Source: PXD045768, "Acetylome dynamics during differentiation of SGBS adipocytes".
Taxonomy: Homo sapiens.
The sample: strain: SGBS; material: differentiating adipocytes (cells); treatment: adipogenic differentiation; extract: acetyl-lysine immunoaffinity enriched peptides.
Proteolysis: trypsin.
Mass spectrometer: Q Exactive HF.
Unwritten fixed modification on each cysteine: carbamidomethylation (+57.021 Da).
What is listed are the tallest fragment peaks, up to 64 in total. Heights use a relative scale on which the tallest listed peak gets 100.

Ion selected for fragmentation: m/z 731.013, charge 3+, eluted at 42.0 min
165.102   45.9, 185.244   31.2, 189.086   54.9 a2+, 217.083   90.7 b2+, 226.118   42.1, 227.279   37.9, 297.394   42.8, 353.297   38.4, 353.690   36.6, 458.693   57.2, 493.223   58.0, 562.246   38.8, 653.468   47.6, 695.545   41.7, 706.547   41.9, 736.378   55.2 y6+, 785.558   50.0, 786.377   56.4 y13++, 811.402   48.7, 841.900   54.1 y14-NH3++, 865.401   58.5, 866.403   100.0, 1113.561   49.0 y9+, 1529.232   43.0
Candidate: TDFQQGCAK(ac)TLYHSVHEK [about even, 60%]
Observed mass: 2190.017 Da